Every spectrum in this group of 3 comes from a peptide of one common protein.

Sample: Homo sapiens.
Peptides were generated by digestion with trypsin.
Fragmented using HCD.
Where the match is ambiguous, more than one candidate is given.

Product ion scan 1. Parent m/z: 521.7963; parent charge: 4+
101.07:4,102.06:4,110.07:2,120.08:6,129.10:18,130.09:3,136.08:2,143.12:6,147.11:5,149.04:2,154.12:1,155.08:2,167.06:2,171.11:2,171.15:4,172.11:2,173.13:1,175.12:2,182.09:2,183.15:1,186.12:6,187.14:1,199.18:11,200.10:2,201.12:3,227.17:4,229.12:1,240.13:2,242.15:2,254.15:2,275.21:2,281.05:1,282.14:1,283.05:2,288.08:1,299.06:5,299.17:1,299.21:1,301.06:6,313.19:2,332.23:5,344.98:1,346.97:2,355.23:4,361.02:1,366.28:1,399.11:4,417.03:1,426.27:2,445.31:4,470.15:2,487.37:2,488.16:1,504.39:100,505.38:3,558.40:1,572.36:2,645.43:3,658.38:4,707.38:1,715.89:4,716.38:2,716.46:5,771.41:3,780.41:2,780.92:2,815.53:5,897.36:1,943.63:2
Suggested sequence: LLQAVEN(+0.98)GDAEKVASLLGKK (99%)
Ions assigned:
mz,ion
147.11,y1
275.21,y2
332.23,y3
445.31,y4
558.40,y5
645.43,y6
716.46,y7
815.53,y8
943.63,y9
572.36,y11++
658.38,y13++
715.89,y14++
780.41,y15++
227.17,b2
355.23,b3
426.27,b4
129.10,y1-H2O
130.09,y1-NH3
707.38,y14-NH3++
771.41,y15-H2O++
199.18,a2
288.08,internal N(+0.98)GD
299.17,internal QAV
299.21,internal KVA
313.19,internal LQA
101.07,imm(Q)
102.06,imm(E)
780.92,y15++ isotope

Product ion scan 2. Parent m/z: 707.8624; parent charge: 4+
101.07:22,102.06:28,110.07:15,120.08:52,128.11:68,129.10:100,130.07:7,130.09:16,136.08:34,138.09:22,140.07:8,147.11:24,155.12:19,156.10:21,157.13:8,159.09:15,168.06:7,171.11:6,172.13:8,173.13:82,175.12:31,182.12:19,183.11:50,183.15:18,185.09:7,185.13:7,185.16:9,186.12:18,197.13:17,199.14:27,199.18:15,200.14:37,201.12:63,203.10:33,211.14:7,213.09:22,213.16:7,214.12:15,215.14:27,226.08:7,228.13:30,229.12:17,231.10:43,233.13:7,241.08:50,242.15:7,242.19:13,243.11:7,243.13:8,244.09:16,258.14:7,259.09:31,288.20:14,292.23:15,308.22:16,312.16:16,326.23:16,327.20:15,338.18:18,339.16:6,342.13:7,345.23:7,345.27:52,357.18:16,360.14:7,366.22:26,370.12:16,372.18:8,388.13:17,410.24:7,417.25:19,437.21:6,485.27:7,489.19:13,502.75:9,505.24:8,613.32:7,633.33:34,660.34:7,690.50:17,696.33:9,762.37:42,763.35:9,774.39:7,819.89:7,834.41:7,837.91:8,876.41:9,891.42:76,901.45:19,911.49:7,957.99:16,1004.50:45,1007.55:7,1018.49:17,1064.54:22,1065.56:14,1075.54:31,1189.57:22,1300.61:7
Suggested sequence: VTEEEINVLKQDLQNALEESERNK (99%)
Ions assigned:
mz,ion
147.11,y1
417.25,y3
633.33,y5
762.37,y6
891.42,y7
1004.50,y8
502.75,y8++
1075.54,y9
1189.57,y10
901.45,y15++
957.99,y16++
1007.55,y17++
1064.54,y18++
201.12,b2
129.10,y1-H2O
130.09,y1-NH3
437.21,y7-H2O++
1300.61,y11-NH3
183.11,b2-H2O
312.16,b3-H2O
173.13,a2
327.20,internal INV
339.16,internal EIN-H2O
342.13,internal TEE-H2O
357.18,internal EIN
360.14,internal TEE
370.12,internal EEE-H2O
372.18,internal EEI
388.13,internal EEE
485.27,internal LKQD
101.07,imm(Q)
102.06,imm(E)

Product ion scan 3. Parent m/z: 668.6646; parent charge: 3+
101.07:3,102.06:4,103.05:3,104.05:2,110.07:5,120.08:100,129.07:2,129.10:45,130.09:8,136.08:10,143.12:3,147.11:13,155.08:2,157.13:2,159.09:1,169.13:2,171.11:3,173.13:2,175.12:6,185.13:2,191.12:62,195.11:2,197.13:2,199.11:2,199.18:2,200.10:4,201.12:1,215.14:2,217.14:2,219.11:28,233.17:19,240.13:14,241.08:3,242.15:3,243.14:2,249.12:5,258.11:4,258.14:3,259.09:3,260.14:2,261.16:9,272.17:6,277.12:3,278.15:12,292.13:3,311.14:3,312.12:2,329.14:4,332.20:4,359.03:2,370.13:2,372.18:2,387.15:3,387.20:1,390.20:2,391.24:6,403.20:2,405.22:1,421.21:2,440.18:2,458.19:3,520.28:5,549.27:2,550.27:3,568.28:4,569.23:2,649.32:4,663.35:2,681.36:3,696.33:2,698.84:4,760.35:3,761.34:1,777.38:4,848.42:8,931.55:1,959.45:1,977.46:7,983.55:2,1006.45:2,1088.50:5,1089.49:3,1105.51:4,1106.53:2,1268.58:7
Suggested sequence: AFLFEKYQEAQEEIMK (99%)
Ions assigned:
mz,ion
147.11,y1
278.15,y2
391.24,y3
520.28,y4
649.32,y5
777.38,y6
848.42,y7
977.46,y8
1105.51,y9
1268.58,y10
698.84,y11++
219.11,b2
332.20,b3
129.10,y1-H2O
130.09,y1-NH3
260.14,y2-H2O
760.35,y6-NH3
959.45,y8-H2O
1088.50,y9-NH3
191.12,a2
200.10,internal AQ
215.14,internal EI-CO
233.17,internal FL-CO
240.13,internal EK-H2O
241.08,internal EE-H2O
243.14,internal EI
249.12,internal FE-CO
258.11,internal QE
258.14,internal EK
259.09,internal EE
261.16,internal FL
277.12,internal FE
311.14,internal QEA-H2O
329.14,internal QEA
372.18,internal EEI
387.15,internal QEE
390.20,internal LFE
403.20,internal EKY-H2O
405.22,internal FEK
421.21,internal EKY
458.19,internal EAQE
568.28,internal FEKY
101.07,imm(Q)
102.06,imm(E)
104.05,imm(M)
120.08,imm(F)
136.08,imm(Y)

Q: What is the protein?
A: Ankycorbin (RAI14, Q9P0K7).

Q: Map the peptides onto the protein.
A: LLQAVENGDAEKVASLLGKK (23-42), VTEEEINVLKQDLQNALEESERNK (527-550), AFLFEKYQEAQEEIMK (595-610).

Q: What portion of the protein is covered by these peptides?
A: 60 of 980 residues, which is 6%.